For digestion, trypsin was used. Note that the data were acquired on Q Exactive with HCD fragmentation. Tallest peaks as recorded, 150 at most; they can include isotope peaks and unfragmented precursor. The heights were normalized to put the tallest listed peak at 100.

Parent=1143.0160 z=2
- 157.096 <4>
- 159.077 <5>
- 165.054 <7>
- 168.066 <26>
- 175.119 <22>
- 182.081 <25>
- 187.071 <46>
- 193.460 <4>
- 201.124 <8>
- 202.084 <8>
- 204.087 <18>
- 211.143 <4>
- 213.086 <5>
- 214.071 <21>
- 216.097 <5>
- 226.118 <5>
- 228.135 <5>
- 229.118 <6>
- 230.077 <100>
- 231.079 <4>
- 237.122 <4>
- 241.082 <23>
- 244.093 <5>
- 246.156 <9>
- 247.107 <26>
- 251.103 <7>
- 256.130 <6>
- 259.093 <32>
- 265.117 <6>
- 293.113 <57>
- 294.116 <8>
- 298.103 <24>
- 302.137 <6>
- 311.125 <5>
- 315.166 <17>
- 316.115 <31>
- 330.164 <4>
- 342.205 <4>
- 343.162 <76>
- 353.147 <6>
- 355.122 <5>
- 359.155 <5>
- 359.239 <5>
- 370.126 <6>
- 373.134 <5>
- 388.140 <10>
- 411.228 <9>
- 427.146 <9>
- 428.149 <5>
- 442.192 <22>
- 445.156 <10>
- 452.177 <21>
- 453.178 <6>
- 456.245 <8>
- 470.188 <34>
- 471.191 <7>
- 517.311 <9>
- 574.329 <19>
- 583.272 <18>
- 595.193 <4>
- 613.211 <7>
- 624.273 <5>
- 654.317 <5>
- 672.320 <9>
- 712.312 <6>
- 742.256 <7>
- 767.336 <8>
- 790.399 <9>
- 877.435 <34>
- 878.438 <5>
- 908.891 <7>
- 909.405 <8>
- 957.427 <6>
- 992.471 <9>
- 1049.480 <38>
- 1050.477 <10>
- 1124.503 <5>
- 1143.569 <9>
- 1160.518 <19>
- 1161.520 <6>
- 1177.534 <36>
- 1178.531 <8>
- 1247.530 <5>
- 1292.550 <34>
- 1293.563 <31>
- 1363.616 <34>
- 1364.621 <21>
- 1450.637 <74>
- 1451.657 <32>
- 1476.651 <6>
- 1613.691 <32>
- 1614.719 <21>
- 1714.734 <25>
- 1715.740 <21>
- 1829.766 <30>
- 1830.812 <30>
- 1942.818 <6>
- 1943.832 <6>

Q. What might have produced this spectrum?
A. DNLLDTYSADQGDSSEGGTLAR
Conf.: 0.99

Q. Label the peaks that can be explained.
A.
| m/z | ion |
|---|---|
| 159.077 | internal SA |
| 175.119 | y1 |
| 187.071 | internal AD |
| 201.124 | internal LD-CO |
| 202.084 | a2 |
| 216.097 | internal GGT |
| 228.135 | internal NL |
| 229.118 | internal LD |
| 230.077 | b2 |
| 231.079 | b2 13C |
| 237.122 | internal TY-CO |
| 244.093 | internal DQ |
| 246.156 | y2 |
| 247.107 | internal TY-H2O |
| 251.103 | internal YS |
| 265.117 | internal TY |
| 315.166 | a3 |
| 330.164 | internal LDT |
| 343.162 | b3 |
| 359.239 | y3 |
| 456.245 | b4 |
| 517.311 | y5 |
| 574.329 | y6 |
| 654.317 | b6-H2O |
| 672.320 | b6 |
| 790.399 | y8 |
| 877.435 | y9 |
| 878.438 | y9 13C |
| 992.471 | y10 |
| 1049.480 | y11 |
| 1050.477 | y11 13C |
| 1160.518 | y12-NH3 |
| 1161.520 | y12-NH3 13C |
| 1177.534 | y12 |
| 1178.531 | y12 13C |
| 1292.550 | y13 |
| 1293.563 | y13 13C |
| 1363.616 | y14 |
| 1364.621 | y14 13C |
| 1450.637 | y15 |
| 1613.691 | y16 |
| 1714.734 | y17 |
| 1715.740 | y17 13C |
| 1829.766 | y18 |

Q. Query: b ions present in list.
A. b2, b3, b4 and b6.

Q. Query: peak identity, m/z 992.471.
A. The ion observed at m/z 992.471 is y10. It represents the last 10 residues (DSSEGGTLAR), charge 1+.